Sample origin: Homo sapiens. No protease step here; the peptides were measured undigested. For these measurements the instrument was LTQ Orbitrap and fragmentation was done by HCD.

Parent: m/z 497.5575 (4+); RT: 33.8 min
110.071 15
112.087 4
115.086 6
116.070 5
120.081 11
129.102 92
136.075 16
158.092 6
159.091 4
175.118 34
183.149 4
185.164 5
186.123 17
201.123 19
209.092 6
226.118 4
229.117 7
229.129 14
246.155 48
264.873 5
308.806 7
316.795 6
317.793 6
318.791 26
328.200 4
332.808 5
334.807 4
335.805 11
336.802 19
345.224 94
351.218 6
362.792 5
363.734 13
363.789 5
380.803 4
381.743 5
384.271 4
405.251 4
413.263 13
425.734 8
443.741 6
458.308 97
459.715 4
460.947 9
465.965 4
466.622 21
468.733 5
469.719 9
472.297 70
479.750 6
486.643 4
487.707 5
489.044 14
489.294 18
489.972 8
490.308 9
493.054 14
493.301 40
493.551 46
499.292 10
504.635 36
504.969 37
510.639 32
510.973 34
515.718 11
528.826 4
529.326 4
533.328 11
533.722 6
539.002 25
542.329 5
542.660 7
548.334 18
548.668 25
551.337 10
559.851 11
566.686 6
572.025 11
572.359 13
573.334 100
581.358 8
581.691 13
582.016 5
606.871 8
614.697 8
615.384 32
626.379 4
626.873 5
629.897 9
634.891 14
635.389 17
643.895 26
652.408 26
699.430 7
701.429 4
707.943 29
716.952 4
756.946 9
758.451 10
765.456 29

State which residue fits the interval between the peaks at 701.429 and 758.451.
The residue mass of glycine (G) is 57.021, which matches the gap of 57.022.

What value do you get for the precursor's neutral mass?
1986.201 Da, calculated as (m/z − 1.00728) × 4.

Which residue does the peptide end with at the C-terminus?
R = arginine.

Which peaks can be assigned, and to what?
y5 at 573.334, y4 at 458.308, y3 at 345.224, b11+++ at 472.297, y2 at 246.155, p-NH3++++ 13C at 493.551, p-NH3++++ at 493.301, b12+++ 13C at 510.973, y1 at 175.118, b9++ at 615.384, b12+++ at 510.639, b11++ at 707.943, b12++ at 765.456, b10++ at 643.895, b13+++ 13C at 548.668, int DL-CO at 201.123, b13+++ at 548.334, b10-H2O++ 13C at 635.389, int KG at 186.123, Y immonium at 136.075, p-H2O++++ at 493.054, b10-H2O++ at 634.891, y2-NH3 at 229.129, b14+++ 13C at 581.691, b6++ at 413.263, y7 at 758.451, b8++ at 551.337, b12-NH3++ at 756.946, b14+++ at 581.358, b9-NH3++ at 606.871, int DL at 229.117, b11-NH3++ at 699.430, y6++ at 351.218, y1-NH3 at 158.092, b8-H2O++ at 542.329, y6 at 701.429, R-NH3 immonium at 112.087, y3-NH3 at 328.200, int YLK at 405.251, W immonium at 159.091, b3 at 384.271

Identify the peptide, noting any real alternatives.
KVRVWRYLKGKDLVAR, near certain

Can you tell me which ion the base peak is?
At m/z 573.334: y5, corresponding to the last 5 residues (DLVAR), charge 1+.

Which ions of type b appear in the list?
b3, b6, b8, b9, b10, b11, b12, b13 and b14.